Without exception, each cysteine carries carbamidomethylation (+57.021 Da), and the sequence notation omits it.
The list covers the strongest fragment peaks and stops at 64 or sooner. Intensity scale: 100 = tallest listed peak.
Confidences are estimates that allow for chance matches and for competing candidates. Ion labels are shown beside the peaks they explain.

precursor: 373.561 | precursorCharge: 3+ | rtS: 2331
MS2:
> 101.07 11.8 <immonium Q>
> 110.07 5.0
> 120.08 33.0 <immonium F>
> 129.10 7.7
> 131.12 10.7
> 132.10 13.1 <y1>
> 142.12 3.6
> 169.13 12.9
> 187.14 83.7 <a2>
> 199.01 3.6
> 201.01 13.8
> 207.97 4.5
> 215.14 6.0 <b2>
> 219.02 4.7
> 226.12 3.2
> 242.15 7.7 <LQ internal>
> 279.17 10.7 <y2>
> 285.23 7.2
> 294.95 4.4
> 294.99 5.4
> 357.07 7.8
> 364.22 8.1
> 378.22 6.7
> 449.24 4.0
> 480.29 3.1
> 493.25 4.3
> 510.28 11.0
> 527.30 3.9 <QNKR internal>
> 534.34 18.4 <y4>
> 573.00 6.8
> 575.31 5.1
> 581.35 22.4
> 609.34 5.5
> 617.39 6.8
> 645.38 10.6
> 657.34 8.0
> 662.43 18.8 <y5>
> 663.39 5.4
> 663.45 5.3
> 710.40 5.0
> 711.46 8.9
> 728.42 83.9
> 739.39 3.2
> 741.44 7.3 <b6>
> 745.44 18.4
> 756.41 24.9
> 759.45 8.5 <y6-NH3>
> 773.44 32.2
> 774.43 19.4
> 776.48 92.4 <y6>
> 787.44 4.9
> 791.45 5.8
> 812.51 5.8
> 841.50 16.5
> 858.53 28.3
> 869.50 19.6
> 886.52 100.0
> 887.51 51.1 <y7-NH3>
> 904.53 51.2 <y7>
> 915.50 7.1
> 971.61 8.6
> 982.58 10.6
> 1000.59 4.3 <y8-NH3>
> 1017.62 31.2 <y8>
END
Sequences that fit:
* TLQNKRVFL - 99%
Bonds covered: 8 of 8
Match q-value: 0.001
Precursor neutral mass: 1117.661 Da

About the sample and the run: Experimental condition: organism: Homo sapiens infected with Mycobacterium bovis BCG; strain: THP-1; material: macrophage-like cells (PMA-differentiated); treatment: infection with BCG-GFP; extract: HLA class I-bound peptides (W6/32 immunoprecipitation); fraction: pooled odd HPLC fractions. Was there a digestion step? No, the peptides were measured without protease treatment. Which instrument? Orbitrap Fusion Lumos.